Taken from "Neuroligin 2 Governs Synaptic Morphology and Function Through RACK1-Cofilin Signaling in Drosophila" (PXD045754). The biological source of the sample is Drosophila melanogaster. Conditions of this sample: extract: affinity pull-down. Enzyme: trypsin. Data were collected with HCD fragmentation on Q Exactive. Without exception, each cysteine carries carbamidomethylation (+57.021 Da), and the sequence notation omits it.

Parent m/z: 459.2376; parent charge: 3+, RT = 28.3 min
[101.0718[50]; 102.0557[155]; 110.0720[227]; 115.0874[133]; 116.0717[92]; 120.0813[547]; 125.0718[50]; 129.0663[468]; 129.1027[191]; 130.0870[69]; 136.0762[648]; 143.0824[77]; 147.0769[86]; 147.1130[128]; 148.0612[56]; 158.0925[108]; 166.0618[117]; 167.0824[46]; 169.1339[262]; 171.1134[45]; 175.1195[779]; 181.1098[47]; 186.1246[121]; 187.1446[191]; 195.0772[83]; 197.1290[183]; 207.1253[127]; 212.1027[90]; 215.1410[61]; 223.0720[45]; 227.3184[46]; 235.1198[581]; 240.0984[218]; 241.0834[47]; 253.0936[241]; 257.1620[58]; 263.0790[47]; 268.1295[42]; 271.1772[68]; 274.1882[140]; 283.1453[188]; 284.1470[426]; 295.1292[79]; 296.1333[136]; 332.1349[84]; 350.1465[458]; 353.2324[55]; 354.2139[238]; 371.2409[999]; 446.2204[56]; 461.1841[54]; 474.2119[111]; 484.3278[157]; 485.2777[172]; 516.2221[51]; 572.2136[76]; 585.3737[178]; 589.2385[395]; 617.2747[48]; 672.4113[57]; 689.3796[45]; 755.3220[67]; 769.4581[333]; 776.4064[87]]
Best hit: EQPHDPSTLPVR
Assignment confidence: 0.99
Mods: none | Chemical formula: C59H94N18O20 | Theoretical neutral mass: 1374.6892 Da | Error: +1.3 ppm | Share of listed intensity explained: 43% | Backbone bonds with an ion: 7 of 11 | Order not fixed by the main ion series: E1-D5
Peak labels:
- immonium Q, 101.0718
- a1, 102.0557
- immonium H, 110.0720
- y1-NH3, 158.0925
- y1, 175.1195
- y3++, 186.1246
- b2-H2O, 240.0984
- b2-NH3, 241.0834
- y2-NH3, 257.1620
- y2, 274.1882
- internal PHD, 350.1465
- y3-H2O, 353.2324
- y3-NH3, 354.2139
- y3, 371.2409
- b4-H2O, 474.2119
- y4, 484.3278
- y5, 585.3737
- b5-H2O, 589.2385
- y6, 672.4113
- y7, 769.4581